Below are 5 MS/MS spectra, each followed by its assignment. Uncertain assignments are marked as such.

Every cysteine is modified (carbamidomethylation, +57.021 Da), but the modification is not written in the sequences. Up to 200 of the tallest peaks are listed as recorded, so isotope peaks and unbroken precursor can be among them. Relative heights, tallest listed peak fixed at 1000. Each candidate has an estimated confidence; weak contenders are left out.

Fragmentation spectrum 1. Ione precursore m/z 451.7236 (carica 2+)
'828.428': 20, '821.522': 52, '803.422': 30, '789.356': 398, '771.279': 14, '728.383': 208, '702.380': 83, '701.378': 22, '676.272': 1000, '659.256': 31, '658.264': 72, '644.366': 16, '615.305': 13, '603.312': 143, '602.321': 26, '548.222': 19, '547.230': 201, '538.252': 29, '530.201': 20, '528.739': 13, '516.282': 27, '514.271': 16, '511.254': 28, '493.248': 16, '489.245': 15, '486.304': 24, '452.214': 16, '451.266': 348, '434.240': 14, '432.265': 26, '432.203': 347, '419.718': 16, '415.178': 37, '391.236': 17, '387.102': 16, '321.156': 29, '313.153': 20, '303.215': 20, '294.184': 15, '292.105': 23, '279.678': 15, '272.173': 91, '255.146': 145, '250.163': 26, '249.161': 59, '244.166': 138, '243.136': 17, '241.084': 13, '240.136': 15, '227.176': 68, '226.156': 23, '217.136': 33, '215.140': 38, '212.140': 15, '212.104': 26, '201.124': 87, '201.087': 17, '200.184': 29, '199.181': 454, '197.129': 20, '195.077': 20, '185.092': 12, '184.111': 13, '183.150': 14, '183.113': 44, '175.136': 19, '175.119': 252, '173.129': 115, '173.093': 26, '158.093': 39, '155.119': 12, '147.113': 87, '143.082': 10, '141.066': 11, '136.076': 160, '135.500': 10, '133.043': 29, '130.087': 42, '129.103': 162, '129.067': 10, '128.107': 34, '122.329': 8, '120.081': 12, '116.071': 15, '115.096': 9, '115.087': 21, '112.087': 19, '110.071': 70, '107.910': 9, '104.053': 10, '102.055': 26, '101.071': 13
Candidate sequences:
1. IIEDCPR: firm
Monoisotopic mass: 901.4328 Da | Share of listed intensity explained: 53% | Organism: Mus musculus
Peaks accounted for: {"102.06": "immonium E", "112.09": "immonium R-17", "133.04": "immonium C(cam)", "158.09": "y_1-17", "175.12": "y_1", "199.18": "a_2", "200.18": "a_2 isotope", "215.14": "int(IE-28)", "227.18": "b_2", "243.14": "int(IE)", "255.15": "y_2-17", "272.17": "y_2", "415.18": "y_3-17", "432.20": "y_3", "530.20": "y_4-17", "547.23": "y_4", "658.26": "y_5-18", "676.27": "y_5", "789.36": "y_6"}

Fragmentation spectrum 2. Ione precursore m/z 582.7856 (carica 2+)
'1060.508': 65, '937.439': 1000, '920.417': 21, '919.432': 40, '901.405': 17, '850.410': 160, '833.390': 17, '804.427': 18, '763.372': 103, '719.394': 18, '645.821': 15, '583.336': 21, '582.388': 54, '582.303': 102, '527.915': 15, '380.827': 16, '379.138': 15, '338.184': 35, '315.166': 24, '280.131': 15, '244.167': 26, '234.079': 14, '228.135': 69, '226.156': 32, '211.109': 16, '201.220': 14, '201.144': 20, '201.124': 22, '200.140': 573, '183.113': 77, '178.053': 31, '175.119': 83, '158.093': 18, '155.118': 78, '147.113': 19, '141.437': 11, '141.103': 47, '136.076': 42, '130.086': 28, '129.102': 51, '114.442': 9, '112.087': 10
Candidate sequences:
1. NISSKYAD[Dehydrated]ER: speculative
2. NISSKYADE[Dehydrated]R: speculative
Too few site-determining ions to place the modification firmly.
Peaks accounted for, assuming the first: {"112.09": "immonium R-17", "136.08": "immonium Y", "158.09": "y_1-17", "175.12": "y_1", "183.11": "int(IS-18)", "200.14": "a_2", "201.12": "int(IS)", "201.14": "a_2 isotope", "211.11": "b_2-17", "228.14": "b_2", "315.17": "b_3", "763.37": "y_6", "833.39": "y_7-17", "850.41": "y_7", "919.43": "y_8-18", "920.42": "y_8-17", "937.44": "y_8"}

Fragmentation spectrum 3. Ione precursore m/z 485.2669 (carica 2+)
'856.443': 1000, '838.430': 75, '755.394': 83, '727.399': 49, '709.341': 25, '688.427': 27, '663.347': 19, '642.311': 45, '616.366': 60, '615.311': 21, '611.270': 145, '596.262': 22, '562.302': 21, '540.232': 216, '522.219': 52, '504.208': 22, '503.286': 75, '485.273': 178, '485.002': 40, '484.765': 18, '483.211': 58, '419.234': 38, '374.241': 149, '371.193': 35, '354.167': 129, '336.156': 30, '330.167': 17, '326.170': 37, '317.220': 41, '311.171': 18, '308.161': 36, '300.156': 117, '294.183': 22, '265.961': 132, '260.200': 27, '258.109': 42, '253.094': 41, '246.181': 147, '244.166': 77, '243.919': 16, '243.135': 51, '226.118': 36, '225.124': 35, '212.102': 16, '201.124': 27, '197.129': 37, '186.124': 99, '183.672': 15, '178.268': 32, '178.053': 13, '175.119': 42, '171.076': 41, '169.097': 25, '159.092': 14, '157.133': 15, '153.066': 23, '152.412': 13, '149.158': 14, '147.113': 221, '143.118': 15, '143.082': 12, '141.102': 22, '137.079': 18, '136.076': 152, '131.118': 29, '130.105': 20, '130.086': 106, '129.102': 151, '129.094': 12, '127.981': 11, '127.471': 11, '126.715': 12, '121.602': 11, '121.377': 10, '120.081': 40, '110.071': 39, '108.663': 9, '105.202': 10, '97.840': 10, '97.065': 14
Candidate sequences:
1. LQ[Ammonia-loss]ELEGAVK: fair
Peaks accounted for: {"129.10": "y_1-18", "130.09": "y_1-17", "130.11": "y_1-18 isotope", "147.11": "y_1", "197.13": "a_2", "225.12": "b_2", "243.14": "int(EL)", "246.18": "y_2", "258.11": "int(EGA)", "300.16": "int(LEG)", "317.22": "y_3", "326.17": "a_3", "336.16": "b_3-18", "354.17": "b_3", "371.19": "int(LEGA)", "374.24": "y_4", "483.21": "int(Q[Ammonia-loss]ELE)", "503.29": "y_5", "616.37": "y_6", "727.40": "y_7-18", "838.43": "y_8-18", "856.44": "y_8"}

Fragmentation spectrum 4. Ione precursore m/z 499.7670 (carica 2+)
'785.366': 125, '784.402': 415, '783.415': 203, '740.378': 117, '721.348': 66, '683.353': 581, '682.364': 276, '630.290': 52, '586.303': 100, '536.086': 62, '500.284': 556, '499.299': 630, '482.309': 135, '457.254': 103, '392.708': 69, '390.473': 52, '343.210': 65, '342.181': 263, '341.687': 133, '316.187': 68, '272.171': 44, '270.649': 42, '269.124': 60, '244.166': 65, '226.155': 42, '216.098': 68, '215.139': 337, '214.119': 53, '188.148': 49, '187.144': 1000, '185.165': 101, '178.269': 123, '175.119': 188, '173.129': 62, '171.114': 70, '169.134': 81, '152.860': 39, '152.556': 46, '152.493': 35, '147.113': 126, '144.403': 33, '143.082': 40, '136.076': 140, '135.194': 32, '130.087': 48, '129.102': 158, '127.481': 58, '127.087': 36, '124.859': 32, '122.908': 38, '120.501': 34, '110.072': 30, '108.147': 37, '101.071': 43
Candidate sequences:
1. TITPQ[Deamidated]NAPR: good
2. TITPQN[Deamidated]APR: speculative
Too few site-determining ions to place the modification firmly.
Monoisotopic mass: 997.5193 Da | Share of listed intensity explained: 44% | Organism: Mus musculus
Peaks accounted for, assuming the first: {"175.12": "y_1", "187.14": "a_2", "188.15": "a_2 isotope", "215.14": "b_2", "272.17": "y_2", "316.19": "b_3", "342.18": "y_6^2", "343.21": "y_3", "392.71": "y_7^2", "457.25": "y_4", "586.30": "y_5", "683.35": "y_6", "784.40": "y_7"}

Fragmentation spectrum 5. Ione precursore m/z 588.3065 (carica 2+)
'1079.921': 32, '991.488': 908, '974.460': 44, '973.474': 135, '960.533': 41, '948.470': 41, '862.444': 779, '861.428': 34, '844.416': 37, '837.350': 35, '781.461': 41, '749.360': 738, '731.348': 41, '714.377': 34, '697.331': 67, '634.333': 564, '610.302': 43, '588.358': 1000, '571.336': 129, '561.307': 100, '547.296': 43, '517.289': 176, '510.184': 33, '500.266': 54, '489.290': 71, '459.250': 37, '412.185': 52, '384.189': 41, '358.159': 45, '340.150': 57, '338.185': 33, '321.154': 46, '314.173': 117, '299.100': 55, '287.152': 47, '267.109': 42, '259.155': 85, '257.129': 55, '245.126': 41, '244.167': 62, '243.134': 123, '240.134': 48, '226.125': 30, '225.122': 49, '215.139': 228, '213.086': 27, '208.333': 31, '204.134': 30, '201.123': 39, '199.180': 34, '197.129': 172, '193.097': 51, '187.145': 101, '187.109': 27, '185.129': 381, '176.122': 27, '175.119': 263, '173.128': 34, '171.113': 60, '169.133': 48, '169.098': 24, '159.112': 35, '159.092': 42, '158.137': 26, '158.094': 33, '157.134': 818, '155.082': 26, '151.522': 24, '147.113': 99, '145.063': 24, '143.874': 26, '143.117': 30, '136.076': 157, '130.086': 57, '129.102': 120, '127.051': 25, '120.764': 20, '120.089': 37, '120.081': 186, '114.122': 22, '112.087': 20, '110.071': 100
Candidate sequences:
1. ALELDS[Dehydrated]NLYR: tentative
Peaks accounted for: {"112.09": "immonium R-17", "136.08": "immonium Y", "157.13": "a_2", "158.09": "y_1-17", "158.14": "a_2 isotope", "175.12": "y_1", "176.12": "y_1 isotope", "185.13": "b_2", "215.14": "int(LE-28)", "225.12": "int(LE-18)", "243.13": "int(LE)", "299.10": "int(DS[Dehydrated]N)", "314.17": "b_3", "321.15": "y_2-17", "338.19": "y_2", "340.15": "int(ELD-18)", "358.16": "int(ELD)", "412.19": "int(LDS[Dehydrated]N)", "634.33": "y_5", "731.35": "y_6-18", "749.36": "y_6", "862.44": "y_7", "973.47": "y_8-18", "974.46": "y_8-17", "991.49": "y_8"}

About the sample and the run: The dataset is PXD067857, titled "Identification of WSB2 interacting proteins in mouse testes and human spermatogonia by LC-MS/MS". Species in the dataset: Homo sapiens and Mus musculus. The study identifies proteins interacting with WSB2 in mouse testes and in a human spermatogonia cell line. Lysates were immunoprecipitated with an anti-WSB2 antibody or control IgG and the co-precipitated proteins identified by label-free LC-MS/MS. Cleavage enzyme: trypsin. Spectra were acquired on Orbitrap Fusion Lumos. Processing: isotope clusters collapsed and converted to charge 1; other peaks left as measured.